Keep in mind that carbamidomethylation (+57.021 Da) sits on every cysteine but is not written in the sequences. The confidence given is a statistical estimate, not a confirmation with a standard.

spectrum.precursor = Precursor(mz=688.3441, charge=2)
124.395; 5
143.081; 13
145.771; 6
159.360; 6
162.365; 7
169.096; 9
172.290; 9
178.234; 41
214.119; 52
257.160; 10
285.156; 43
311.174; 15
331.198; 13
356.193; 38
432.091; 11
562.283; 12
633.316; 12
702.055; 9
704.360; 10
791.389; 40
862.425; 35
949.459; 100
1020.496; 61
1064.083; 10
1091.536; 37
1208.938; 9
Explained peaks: 331.20 -> y3, 562.28 -> y6, 633.32 -> y7, 704.36 -> y8, 791.39 -> y9, 862.43 -> y10, 949.46 -> y11, 1020.50 -> y12, 1091.54 -> y13, 143.08 -> b2, 214.12 -> b3, 285.16 -> b4, 356.19 -> b5, 257.16 -> a4
Match: AAAAAASASAASGSPSK - 0.99
Modifications: none | Precursor error: -0.2 ppm | Backbone bonds with an ion: 11 of 16 | Residues the ladder does not order: S12-S14, P15-K17

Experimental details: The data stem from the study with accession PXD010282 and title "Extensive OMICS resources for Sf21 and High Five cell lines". The study covers Spodoptera frugiperda and Trichoplusia ni. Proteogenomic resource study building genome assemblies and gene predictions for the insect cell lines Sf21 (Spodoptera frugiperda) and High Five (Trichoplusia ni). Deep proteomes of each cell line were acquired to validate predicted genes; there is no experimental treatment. Conditions of this sample: strain: High Five; material: cells; extract: tryptic peptides, high pH reversed-phase prefractionated; method: MaxQuant Andromeda peak list, HCD FTMS. Cleavage enzyme: trypsin. Peaks come from MaxQuant's processed lists, in which most multiply charged fragments are given as 1+.